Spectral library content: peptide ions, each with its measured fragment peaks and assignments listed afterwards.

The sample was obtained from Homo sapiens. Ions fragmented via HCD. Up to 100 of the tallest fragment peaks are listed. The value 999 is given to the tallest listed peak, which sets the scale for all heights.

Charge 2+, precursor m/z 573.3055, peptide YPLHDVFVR
101.072	69	?
102.056	137	?
110.072	518	imm. H
120.082	999	imm. F
129.067	65	?
129.103	729	?
130.066	63	?
130.087	157	?
136.076	931	imm. Y
141.067	53	?
141.103	213	?
143.119	64	?
145.098	57	?
147.114	285	?
155.082	52	?
157.098	55	?
157.134	222	?
158.093	67	y1-NH3
159.092	87	?
171.114	110	?
173.093	70	?
175.120	404	y1
177.103	54	?
183.113	83	?
183.150	289	int. PL-CO
185.093	60	?
185.129	226	?
187.087	49	?
187.145	71	?
191.119	317	?
197.129	58	?
199.182	135	?
200.140	173	?
201.088	77	?
201.124	451	?
203.151	65	?
207.114	73	?
211.145	82	int. PL
215.140	107	?
219.114	234	?
219.150	45	int. VF-CO
221.105	117	?
226.083	53	?
227.176	60	?
228.135	61	?
228.171	119	?
229.119	206	?
233.129	270	a2
233.166	147	?
234.125	101	?
240.099	49	?
242.187	122	?
243.135	66	?
247.146	61	int. VF
251.152	95	int. LH
253.095	127	int. HD
255.147	66	?
258.110	149	?
261.125	239	b2
261.160	93	?
262.120	121	?
272.177	102	?
274.186	51	y2
277.119	49	?
294.184	165	?
314.173	107	?
316.236	54	?
318.183	71	y5++
348.157	69	?
348.204	57	int. PLH
356.199	74	b3-H2O
366.177	62	int. LHD
371.193	91	?
386.710	658	y6++
391.161	111	?
421.258	90	y3
443.256	104	y7++
448.246	76	?
457.246	135	?
462.198	70	?
463.237	56	?
473.307	75	?
478.267	107	?
491.779	290	y8++
520.328	320	y4
528.285	166	?
556.317	48	?
604.288	53	?
635.354	491	y5
657.327	76	?
703.358	67	?
714.433	59	?
772.413	485	y6
790.383	123	?
843.479	88	?
844.482	109	?
885.498	317	y7
887.441	165	?
918.438	122	?
982.551	125	y8
Match confidence: fairly high

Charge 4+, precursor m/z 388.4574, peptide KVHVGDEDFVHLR
102.055	171	imm. E
103.055	26	?
110.072	842	imm. H
115.087	28	?
119.082	118	?
120.081	849	imm. F
127.050	82	?
129.103	103	?
130.086	46	?
136.076	154	?
138.066	46	?
145.061	52	int. GD-CO
147.113	95	?
157.109	54	y1-H2O
158.093	61	y1-NH3
159.077	53	?
160.608	152	?
166.061	82	?
173.056	121	int. GD
174.606	44	b3-NH3++
175.119	610	y1
197.129	49	?
209.140	105	int. VH-CO
211.012	83	?
211.022	47	?
213.135	307	y3++
217.082	71	int. DE-CO
219.150	54	?
220.109	59	?
221.139	85	?
223.156	54	int. HL-CO
226.083	44	?
235.107	46	?
237.135	276	int. VH
244.093	25	?
245.077	121	int. DE
251.151	62	int. HL
252.650	29	b5-NH3++
259.105	28	?
262.086	44	?
262.669	53	y4++
265.130	133	?
270.193	104	y2-H2O
271.177	72	y2-NH3
288.203	475	y2
310.164	67	b6-NH3++
336.204	136	y5++
338.183	48	?
347.220	91	b3-H2O
348.203	316	b3-NH3
355.282	65	?
359.241	91	?
360.105	66	int. DED
364.198	27	?
365.229	172	b3
371.229	230	?
372.120	45	?
374.686	70	b7-NH3++
380.201	48	?
383.276	202	?
384.202	101	precursor-NH3++++
384.453	76	precursor-NH3++++ 13C
393.717	99	y6++
401.288	106	?
408.236	70	y3-NH3
417.124	27	int. GDED
425.216	149	?
425.262	999	y3
432.199	152	b8-NH3++
440.714	55	b8++
441.888	83	y11+++
449.233	103	y7-H2O++
458.240	57	y7++
484.325	104	?
490.281	280	?
512.319	487	?
514.371	159	?
515.751	49	y8++
521.247	26	?
522.228	106	?
524.331	369	y4
539.258	315	?
544.262	130	y9++
564.353	27	?
619.319	50	b6-NH3
620.320	56	?
625.403	53	?
652.343	26	?
653.253	85	?
664.329	105	?
671.398	256	y5
674.403	48	?
676.383	25	?
752.320	59	?
786.427	218	y6
800.321	28	?
863.388	160	b8-NH3
880.418	74	b8
915.467	59	y7
1087.516	59	y9
Match confidence: high